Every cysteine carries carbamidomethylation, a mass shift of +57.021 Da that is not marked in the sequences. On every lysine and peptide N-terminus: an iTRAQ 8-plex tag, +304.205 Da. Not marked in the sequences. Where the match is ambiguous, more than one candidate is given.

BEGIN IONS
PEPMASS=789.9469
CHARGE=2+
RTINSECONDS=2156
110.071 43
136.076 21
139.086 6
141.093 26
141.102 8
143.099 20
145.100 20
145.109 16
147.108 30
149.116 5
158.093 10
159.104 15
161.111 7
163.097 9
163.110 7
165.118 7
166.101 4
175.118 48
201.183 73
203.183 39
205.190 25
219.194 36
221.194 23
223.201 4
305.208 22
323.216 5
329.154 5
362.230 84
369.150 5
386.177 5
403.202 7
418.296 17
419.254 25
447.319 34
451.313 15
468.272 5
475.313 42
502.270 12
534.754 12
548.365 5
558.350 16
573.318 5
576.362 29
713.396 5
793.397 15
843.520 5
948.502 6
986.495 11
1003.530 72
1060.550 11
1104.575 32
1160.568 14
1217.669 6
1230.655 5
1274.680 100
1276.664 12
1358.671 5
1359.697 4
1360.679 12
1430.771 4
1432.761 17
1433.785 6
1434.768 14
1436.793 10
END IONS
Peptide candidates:
1. GITPLGYAVGGNR 0.99
Monoisotopic mass: 1577.8832 Da
Mass error: -2.5 ppm
Measured neutral mass: 1577.879 Da
Order not fixed by the main ion series: P4-L5, Y7-A8, G10-N12
Fragment assignments: b1 (362.230) | y10 (1003.530) | y1 (175.118) | b2 (475.313) | a2 (447.319) | y11 (1104.575) | b3 (576.362) | imm(Y) (136.076) | b3-H2O (558.350) | y8 (793.397) | y5 (502.270) | y10-NH3 (986.495) | y1-NH3 (158.093) | y4 (403.202) | y12 (1217.669) | y4-NH3 (386.177) | y3-NH3 (329.154) | b6 (843.520) | a3 (548.365)

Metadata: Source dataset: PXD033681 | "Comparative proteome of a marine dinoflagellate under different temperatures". Source species: Prorocentrum donghaiense. Sample conditions: material: cells; medium: K medium in filtered seawater (30 psu); itraq mix: 19, 22, 25 and 28 °C, two biological replicates each. Cleaved with trypsin. Measured on Q Exactive (HCD).